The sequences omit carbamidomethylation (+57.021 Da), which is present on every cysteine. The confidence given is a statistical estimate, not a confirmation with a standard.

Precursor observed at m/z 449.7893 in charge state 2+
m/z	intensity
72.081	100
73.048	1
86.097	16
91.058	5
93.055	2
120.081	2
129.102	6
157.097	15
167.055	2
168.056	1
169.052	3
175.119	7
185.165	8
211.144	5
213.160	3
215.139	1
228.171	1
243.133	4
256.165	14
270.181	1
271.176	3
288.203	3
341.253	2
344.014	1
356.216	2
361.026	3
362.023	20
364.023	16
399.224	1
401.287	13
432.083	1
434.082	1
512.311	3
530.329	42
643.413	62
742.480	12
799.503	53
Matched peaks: 175.119 -> y1, 288.203 -> y2, 401.287 -> y3, 530.329 -> y4, 643.413 -> y5, 742.480 -> y6, 799.503 -> y7, 157.097 -> b2, 256.165 -> b3, 271.176 -> y2-NH3, 129.102 -> a2, 228.171 -> a3, 185.165 -> int(VI-CO), 213.160 -> int(VI), 215.139 -> int(IE-CO), 243.133 -> int(IE), 270.181 -> int(GVI), 356.216 -> int(IEI), 399.224 -> int(GVIE), 72.081 -> imm(V), 86.097 -> imm(L/I)
Potential peptides:
1. VGVIEILR 0.99
Modified residues: none
Molecular formula: C41H75N11O11
Theoretical neutral mass: 897.5648 Da
Error: -0.8 ppm
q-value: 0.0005
Observed mass: 897.564 Da
Order not shown by the fragments: none

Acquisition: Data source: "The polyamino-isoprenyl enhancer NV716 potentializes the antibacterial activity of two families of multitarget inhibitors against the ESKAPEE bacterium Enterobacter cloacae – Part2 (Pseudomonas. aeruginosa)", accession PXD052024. Sample organism: Pseudomonas aeruginosa BWHPSA046. Sample details: strain: PAO1; material: total cell lysate; extract: streptavidin enrichment of desthiobiotin-clicked proteins. Protein digestion was performed with trypsin. Acquisition instrument: Q Exactive Plus. These are deconvoluted peaks, so an ion of higher charge, the precursor included, can appear at its 1+ m/z.